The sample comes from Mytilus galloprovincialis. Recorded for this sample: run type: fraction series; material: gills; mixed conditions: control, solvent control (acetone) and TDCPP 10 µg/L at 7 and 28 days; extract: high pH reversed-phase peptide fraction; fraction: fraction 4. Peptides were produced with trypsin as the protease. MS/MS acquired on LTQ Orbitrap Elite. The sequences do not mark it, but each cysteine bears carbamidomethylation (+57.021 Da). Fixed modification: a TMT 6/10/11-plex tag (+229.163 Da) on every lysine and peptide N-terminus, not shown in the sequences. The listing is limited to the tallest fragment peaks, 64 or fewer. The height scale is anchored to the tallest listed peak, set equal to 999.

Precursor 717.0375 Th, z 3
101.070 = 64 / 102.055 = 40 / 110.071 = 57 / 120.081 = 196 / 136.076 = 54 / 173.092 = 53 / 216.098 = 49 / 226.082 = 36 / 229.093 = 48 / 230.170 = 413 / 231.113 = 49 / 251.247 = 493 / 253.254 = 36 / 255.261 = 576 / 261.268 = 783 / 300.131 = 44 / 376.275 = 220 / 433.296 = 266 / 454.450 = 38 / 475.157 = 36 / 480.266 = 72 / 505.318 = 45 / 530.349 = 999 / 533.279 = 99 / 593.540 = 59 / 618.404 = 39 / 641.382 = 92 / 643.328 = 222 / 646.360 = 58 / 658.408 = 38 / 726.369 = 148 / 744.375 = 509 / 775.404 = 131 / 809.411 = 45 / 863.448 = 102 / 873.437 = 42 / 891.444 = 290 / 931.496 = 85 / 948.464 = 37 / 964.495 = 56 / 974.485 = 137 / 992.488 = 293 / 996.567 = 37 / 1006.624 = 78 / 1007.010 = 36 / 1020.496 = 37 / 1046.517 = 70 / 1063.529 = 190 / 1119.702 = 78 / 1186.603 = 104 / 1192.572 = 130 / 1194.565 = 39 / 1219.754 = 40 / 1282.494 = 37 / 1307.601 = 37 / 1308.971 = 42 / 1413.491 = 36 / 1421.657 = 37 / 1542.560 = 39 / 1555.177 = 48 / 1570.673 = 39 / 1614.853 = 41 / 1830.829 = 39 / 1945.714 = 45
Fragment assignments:
101.070	imm. Q
102.055	imm. E
120.081	imm. F
136.076	imm. Y
173.092	int. TA
229.093	int. NN
230.170	whole tag
300.131	int. NNA
376.275	y_1+
433.296	y_2+
480.266	b_2+
530.349	y_3+
641.382	y_4-NH3+
643.328	b_3+
658.408	y_4+
726.369	b_4-H2O+
744.375	b_4+
863.448	a_5+
873.437	b_5-H2O+
891.444	b_5+
964.495	a_6+
974.485	b_6-H2O+
992.488	b_6+
1063.529	b_7+
1192.572	b_8+
Match: YSYTFTAENNAQPGK
Confidence in the match: firm
PTMs: only the fixed ones | Elemental formula: C91[13C]8H147N21[15N]2O30 | Monoisotopic mass: 2148.0893 Da | Error: +0.6 ppm | Share of listed intensity explained: 56% | Bond coverage: 11 of 14 | Protein match: Uncharacterized protein (MGAL_10B077567, A0A8B6HIV7) | Position in protein: 526-540 | Observed mass: 2148.091 Da
Probable second peptide in the scan: SSEIEVGVISADKK [z=3] - b_3+ 533.279, b_4+ 646.360, b_5+ 775.404, b_7+ 931.496, y_5+ 1006.624